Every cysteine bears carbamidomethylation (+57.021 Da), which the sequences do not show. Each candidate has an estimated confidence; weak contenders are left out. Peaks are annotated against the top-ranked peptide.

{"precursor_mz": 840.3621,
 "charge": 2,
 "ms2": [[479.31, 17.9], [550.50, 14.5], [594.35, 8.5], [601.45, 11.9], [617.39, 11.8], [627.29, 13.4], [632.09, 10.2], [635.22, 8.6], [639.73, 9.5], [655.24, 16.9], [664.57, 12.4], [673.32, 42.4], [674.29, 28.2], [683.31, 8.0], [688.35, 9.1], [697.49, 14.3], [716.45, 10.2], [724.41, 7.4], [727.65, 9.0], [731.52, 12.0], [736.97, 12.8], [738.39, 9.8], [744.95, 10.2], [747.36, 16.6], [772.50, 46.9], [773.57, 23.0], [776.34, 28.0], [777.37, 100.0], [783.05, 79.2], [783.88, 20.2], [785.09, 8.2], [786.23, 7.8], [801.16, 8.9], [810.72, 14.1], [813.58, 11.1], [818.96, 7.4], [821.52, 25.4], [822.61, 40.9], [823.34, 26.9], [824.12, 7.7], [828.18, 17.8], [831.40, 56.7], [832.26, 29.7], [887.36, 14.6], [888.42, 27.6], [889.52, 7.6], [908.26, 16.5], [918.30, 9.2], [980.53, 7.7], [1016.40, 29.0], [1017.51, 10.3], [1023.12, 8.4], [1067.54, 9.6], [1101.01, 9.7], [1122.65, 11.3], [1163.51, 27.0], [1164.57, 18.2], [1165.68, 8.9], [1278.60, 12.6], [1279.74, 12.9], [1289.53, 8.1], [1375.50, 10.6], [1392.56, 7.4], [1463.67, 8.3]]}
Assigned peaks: 479.31 [y5+], 673.32 [y7+ +GH], 772.50 [y8+ +V], 887.36 [y9+ +D], 1016.40 [y10+ +E], 1163.51 [y11+ +F], 1278.60 [y12+ +D], 639.73 [y12++], 1392.56 [y13+ +N], 747.36 [y14++ +T], 783.05 [y15++ +A], 908.26 [b8+], 1375.50 [b13+], 776.34 [b7-NH3+], 831.40 [p-H2O++], 773.57 [y8+ iso1], 1017.51 [y10+ iso1], 1164.57 [y11+ iso1]
Candidates:
  DATNDFEDVGHSSSAK, confident, 99%
Molecular formula: C68H102N20O30 | Backbone bonds with an ion: 11 of 15 | Precursor neutral mass: 1678.710 Da | Stretches of unproven order: G10-H11, S14-K16

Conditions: The sample derives from Ceratopteris richardii. The sample: run type: fraction series; material: frond extract; extract: native extract, size exclusion chromatography. Cleavage enzyme: trypsin. The instrument in this experiment was Orbitrap Fusion. Fragment m/z values are accurate only to about 0.5.